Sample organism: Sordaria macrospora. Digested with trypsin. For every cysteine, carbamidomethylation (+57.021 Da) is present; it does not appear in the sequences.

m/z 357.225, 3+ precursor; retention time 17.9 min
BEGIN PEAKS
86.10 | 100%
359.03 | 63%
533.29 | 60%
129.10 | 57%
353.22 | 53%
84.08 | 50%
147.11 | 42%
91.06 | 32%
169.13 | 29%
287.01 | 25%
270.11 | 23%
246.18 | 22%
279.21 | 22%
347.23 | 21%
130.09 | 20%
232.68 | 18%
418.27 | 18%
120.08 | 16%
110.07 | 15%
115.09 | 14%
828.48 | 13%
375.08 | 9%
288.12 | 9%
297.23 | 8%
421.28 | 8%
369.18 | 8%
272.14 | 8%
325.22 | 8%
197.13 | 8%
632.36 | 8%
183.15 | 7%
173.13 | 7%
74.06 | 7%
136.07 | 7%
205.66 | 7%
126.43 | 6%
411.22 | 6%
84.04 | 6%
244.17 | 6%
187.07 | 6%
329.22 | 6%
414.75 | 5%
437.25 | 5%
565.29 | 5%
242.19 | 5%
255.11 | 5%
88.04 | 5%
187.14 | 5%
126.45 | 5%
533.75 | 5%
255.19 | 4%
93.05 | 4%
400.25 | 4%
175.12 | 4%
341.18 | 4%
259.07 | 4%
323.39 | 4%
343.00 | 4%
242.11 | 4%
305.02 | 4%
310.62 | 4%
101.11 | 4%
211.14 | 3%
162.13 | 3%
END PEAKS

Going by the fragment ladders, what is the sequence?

With a charge of 3+, the precursor at m/z 357.225 amounts to 1068.653 Da as a neutral molecule.

y series, read from the C-terminus, beginning at water plus a proton (19.018):
y1 147.11: +128.09 = K
y2 246.18: +99.07 = V
y3 347.23: +101.05 = T
y4 418.27: +71.04 = A
y5 533.29: +115.02 = D
y6 632.36: +99.07 = V
y8 828.48: +196.12 = perhaps P + V (order unknown)
MH+ minus the last y ion: 241.18 = perhaps K + L/I (order unknown)

Together the steps give (241.18 Da)(196.12 Da)VDATVK, with each open stretch written as its mass.

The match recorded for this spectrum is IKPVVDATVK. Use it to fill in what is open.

- IK: calculated 241.179, observed 241.18
- PV: calculated 196.121, observed 196.12
The whole peptide comes to 1068.654 Da, against 1068.653 measured.

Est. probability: 99%
Fragment annotation: 86.10 L/I immonium, 533.29 y5, 129.10 y1-H2O, 353.22 b7-H2O++, 84.08 K-NH3 immonium, 147.11 y1, 270.11 int DAT-H2O, 246.18 y2, 347.23 y3, 130.09 y1-NH3, 418.27 y4, 828.48 y8, 288.12 int DAT, 421.28 b4-NH3, 325.22 int KPV, 632.36 y6, 74.06 y1++, 187.07 int DA, 329.22 y3-H2O, 414.75 y8++, 242.19 b2, 88.04 D immonium, 400.25 y4-H2O, 101.11 K immonium, 211.14 b4-NH3++